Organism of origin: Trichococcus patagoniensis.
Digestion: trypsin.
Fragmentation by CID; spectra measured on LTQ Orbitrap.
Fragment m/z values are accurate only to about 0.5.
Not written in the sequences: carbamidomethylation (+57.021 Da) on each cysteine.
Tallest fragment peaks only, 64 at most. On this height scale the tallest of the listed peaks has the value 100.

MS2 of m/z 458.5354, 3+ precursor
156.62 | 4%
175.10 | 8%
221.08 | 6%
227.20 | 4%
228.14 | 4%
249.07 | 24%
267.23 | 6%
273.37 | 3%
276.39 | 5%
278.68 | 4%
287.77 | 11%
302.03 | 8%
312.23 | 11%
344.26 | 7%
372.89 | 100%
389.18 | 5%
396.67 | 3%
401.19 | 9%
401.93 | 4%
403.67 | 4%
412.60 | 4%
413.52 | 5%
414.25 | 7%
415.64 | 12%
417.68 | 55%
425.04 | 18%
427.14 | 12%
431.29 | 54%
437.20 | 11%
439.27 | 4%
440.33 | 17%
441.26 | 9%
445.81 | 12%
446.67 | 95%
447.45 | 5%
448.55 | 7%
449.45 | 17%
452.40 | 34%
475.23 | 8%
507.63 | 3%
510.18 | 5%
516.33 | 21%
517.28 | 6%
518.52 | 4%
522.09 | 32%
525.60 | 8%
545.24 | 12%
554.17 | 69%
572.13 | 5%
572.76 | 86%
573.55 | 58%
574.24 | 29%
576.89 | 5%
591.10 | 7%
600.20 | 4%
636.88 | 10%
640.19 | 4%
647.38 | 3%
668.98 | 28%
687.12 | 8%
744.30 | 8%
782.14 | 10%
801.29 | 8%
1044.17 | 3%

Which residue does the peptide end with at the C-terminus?
R = arginine.

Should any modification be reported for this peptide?
Reportable modification: yes; oxidation on M8.

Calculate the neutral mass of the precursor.
M = (m/z − 1.00728) × 3 = 1372.584 Da.

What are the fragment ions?
y1 175.10, y2 312.23, y2++ 156.62, y3 427.14, y4 574.24, y4++ 287.77, y6++ 417.68, y7++ 475.23, y8++ 525.60, y9++ 554.17, y10+++ 415.64, b2 267.23, b4 425.04, b10++ 600.20, y9-H2O++ 545.24, b2-H2O 249.07, precursor-H2O+++ 452.40

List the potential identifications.
EHGTDFLM[Oxidation]DHR
P(correct): 99%
Close rivals: none

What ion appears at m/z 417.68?
m/z 417.68 corresponds to y6++, i.e. the last 6 residues (FLMDHR), charge 2+.